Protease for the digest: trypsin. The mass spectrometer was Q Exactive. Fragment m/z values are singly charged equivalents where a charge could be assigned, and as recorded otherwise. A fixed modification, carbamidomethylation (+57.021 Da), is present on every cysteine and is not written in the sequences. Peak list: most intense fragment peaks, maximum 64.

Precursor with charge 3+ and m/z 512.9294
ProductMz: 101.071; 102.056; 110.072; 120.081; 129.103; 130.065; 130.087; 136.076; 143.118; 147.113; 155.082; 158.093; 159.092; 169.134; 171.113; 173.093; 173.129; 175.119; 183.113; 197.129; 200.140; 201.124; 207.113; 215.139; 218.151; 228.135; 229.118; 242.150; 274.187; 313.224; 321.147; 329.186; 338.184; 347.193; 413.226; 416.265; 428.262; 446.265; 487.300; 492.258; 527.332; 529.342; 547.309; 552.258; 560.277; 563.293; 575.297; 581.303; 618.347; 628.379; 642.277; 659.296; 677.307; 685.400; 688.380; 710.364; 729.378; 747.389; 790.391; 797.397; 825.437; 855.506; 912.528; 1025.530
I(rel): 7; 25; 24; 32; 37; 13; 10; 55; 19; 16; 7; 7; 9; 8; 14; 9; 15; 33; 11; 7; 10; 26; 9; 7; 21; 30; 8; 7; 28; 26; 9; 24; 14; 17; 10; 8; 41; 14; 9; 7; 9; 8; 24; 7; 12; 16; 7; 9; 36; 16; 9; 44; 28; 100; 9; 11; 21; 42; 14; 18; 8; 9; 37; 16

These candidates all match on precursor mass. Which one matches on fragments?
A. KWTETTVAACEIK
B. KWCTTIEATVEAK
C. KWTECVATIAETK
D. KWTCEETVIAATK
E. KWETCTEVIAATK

B, namely KWCTTIEATVEAK. Matched b and y ion counts: 2 for A, 10 for B, 2 for C, 2 for D and 2 for E.

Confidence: 0.99
Fragment ions:
  147.113 y1
  218.151 y2
  347.193 y3
  446.265 y4
  547.309 y5
  618.347 y6
  747.389 y7
  158.093 b2^2
  677.307 b5
  790.391 b6
  129.103 y1-H2O
  130.087 y1-NH3
  200.140 y2-H2O
  201.124 y2-NH3
  329.186 y3-H2O
  729.378 y7-H2O
  659.296 b5-H2O
  102.056 imm E
  159.092 imm W